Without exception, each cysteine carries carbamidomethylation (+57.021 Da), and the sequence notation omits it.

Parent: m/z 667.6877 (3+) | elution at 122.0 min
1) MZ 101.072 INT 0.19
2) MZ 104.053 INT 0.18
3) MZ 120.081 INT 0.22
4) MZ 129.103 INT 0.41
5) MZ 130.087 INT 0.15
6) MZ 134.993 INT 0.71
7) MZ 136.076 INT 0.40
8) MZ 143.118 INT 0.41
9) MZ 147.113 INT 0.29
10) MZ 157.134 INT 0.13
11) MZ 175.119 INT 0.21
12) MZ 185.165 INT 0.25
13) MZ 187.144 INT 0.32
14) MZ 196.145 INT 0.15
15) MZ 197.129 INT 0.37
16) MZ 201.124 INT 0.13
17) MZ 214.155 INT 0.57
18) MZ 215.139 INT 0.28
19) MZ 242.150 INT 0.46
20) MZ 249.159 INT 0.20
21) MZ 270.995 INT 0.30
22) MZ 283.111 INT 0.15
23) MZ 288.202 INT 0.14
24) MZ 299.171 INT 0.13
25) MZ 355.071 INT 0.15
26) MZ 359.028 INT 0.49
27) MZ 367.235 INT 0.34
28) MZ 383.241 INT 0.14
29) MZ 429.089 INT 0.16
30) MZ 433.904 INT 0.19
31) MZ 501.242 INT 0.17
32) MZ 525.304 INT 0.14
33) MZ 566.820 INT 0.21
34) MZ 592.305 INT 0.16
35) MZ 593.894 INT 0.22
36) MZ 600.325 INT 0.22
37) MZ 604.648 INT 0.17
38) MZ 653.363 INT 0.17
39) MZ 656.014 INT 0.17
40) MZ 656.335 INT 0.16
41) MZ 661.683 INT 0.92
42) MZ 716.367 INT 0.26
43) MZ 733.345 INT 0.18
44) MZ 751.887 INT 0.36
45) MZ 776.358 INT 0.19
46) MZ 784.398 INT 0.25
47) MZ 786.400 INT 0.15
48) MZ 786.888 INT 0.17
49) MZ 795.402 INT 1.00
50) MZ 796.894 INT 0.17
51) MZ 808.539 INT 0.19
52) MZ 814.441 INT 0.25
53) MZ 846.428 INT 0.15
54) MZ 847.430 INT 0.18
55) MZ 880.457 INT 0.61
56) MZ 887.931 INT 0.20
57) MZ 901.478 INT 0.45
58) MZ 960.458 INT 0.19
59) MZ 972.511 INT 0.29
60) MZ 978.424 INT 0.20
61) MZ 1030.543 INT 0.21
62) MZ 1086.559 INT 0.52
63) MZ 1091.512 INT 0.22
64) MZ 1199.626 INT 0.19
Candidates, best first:
1. QLGISATMLNASSSKEHVK	0.98
Modified residues: none | Chemical formula: C84H145N25O29S | Precursor mass error: +2.6 ppm | Bonds covered: 12 of 18 | Protein: ATP-dependent DNA helicase Q1 (RECQL, P46063) | Protein positions: 153-171 | Protein's organism: Homo sapiens | Observed mass: 2000.041 Da | Order not shown by the fragments: Q1-L2, T7-M8, S13-E16, H17-V18
Assignments: 101.072 -> a1; 104.053 -> imm. M; 129.103 -> y1-H2O; 130.087 -> y1-NH3; 147.113 -> y1; 201.124 -> internal-IS; 214.155 -> a2; 242.150 -> b2; 299.171 -> b3; 383.241 -> y3; 600.325 -> y11++; 653.363 -> b7-H2O; 661.683 -> precursor-H2O+++; 716.367 -> y13++; 751.887 -> y14++; 784.398 -> b8-H2O; 786.400 -> y15-H2O++; 786.888 -> y15-NH3++; 795.402 -> y15++; 814.441 -> y7; 880.457 -> y17++; 901.478 -> y8; 972.511 -> y9; 1086.559 -> y10; 1199.626 -> y11

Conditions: The origin of the sample is Homo sapiens. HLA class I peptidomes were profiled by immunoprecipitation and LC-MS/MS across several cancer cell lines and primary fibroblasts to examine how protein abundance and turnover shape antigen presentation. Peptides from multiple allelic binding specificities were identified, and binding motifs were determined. Recorded for this sample: strain: HCC1143; material: cells; extract: HLA class I bound peptides (immunoprecipitation); method: Q Exactive. Precursor fragmentation: HCD.